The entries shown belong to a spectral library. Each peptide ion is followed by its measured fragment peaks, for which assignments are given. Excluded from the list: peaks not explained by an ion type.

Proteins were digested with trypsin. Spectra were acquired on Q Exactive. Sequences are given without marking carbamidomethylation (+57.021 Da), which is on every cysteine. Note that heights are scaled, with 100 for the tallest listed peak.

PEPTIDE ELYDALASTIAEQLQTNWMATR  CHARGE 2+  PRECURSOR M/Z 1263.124
1448.693:100 [y_12]
1749.841:67 [y_15]
879.412:36 [y_7]
1820.891:31 [y_16]
1007.471:24 [y_8]
1561.767:23 [y_13]
1377.659:21 [y_11]
1120.551:13 [y_9]
1662.848:11 [y_14]
574.253:11 [b_5-H2O]
1248.616:7 [y_10]
664.322:6 [y_5]
687.337:5 [b_6-H2O]
778.370:5 [y_6]
175.118:5 [y_1]
946.452:5 [b_9-H2O]
592.261:5 [b_5]
503.213:4 [b_4-H2O]
279.098:4 [int(YD)]
243.133:3 [b_2]
Assignment confidence: 99%

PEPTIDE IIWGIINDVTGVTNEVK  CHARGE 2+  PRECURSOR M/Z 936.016
470.276:100 [b_4]
357.188:82 [int(IWG)]
199.180:73 [a_2]
590.313:42 [y_5]
847.448:41 [y_8]
1175.586:27 [y_11]
746.398:23 [y_7]
345.139:17 [int(TNE)]
343.161:17 [int(IND)]
227.174:17 [b_2]
147.112:12 [y_1]
130.086:11 [y_1-NH3]
129.102:10 [y_1-H2O]
246.181:9 [y_2]
Assignment confidence: 99%

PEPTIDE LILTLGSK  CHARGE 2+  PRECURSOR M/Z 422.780
199.181:100 [a_2]
618.381:81 [y_6]
147.113:48 [y_1]
129.103:44 [y_1-H2O]
291.167:35 [y_3]
404.251:26 [y_4]
130.086:23 [y_1-NH3]
505.297:22 [y_5]
227.175:16 [b_2]
234.144:12 [y_2]
731.466:8 [y_7]
Assignment confidence: 99%

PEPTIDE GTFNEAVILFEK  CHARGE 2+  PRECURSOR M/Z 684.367
120.081:100 [imm. F]
147.113:19 [y_1]
423.225:18 [y_3]
536.311:14 [y_4]
129.103:13 [y_1-H2O]
748.458:11 [y_6]
262.120:10 [int(FN)]
276.157:10 [y_2]
244.093:9 [int(NE)]
258.145:9 [y_2-H2O]
819.497:8 [y_7]
649.390:8 [y_5]
284.197:8 [int(AVI)]
288.134:7 [b_3-H2O]
213.159:7 [int(VI)]
315.130:7 [int(NEA)]
159.076:6 [b_2]
227.175:6 [int(IL)]
199.181:6 [int(IL-CO)]
185.165:5 [int(VI-CO)]
414.198:5 [int(NEAV)]
300.155:5 [int(EAV)]
131.081:5 [a_2]
261.159:5 [int(LF)]
277.118:5 [int(FE)]
948.537:4 [y_8]
326.243:3 [int(VIL)]
233.164:3 [int(LF-CO)]
413.241:3 [int(EAVI)]
402.178:2 [b_4-H2O]
216.098:2 [int(NE-CO)]
141.067:2 [b_2-H2O]
102.055:2 [imm. E]
Assignment confidence: 99%

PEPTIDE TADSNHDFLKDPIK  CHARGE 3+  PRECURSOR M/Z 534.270
145.097:100 [a_2]
357.248:52 [y_3]
147.112:40 [y_1]
183.149:38 [int(PI-CO)]
129.102:33 [y_1-H2O]
110.071:27 [imm. H]
130.086:25 [y_1-NH3]
173.092:24 [b_2]
211.143:12 [int(PI)]
260.197:10 [y_2]
454.167:10 [int(DSNH)]
975.545:10 [y_8]
253.092:9 [int(HD)]
1112.600:7 [y_9]
472.277:7 [y_4]
120.081:7 [imm. F]
213.086:5 [int(DP)]
860.513:5 [y_7]
600.369:5 [y_5]
713.448:4 [y_6]
741.280:4 [b_7]
504.279:4 [int(DFLK)]
244.129:3 [int(KD)]
185.092:3 [int(DP-CO)]
252.109:3 [int(NH)]
454.265:3 [y_4-H2O]
400.158:3 [int(HDF)]
657.343:3 [y_11++]
714.855:2 [y_12++]
155.081:2 [b_2-H2O]
367.136:2 [int(NHD)]
187.070:2 [int(AD)]
341.180:2 [int(KDP)]
Assignment confidence: 99%

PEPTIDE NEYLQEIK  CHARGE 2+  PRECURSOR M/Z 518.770
136.076:100 [imm. Y]
216.099:88 [a_2]
147.113:74 [y_1]
630.381:70 [y_5]
102.056:68 [imm. E]
260.197:56 [y_2]
500.273:49 [y_4-NH3]
371.191:49 [int(LQE)]
130.087:44 [y_1-NH3]
129.102:43 [y_1-H2O]
258.109:43 [int(QE)]
793.449:40 [y_6]
244.093:40 [b_2]
371.230:36 [y_3-H2O]
242.151:35 [int(LQ)]
226.083:33 [b_2-H2O]
534.259:27 [int(EYLQ)]
499.290:27 [y_4-H2O]
101.070:26 [imm. Q]
405.213:23 [int(YLQ)]
407.155:22 [b_3]
389.239:18 [y_3]
249.159:18 [int(YL-CO)]
353.183:10 [int(LQE-H2O)]
277.155:10 [int(YL)]
242.187:6 [y_2-H2O]
227.066:5 [b_2-NH3]
230.113:5 [int(QE-CO)]
484.276:4 [int(LQEI)]
Assignment confidence: 99%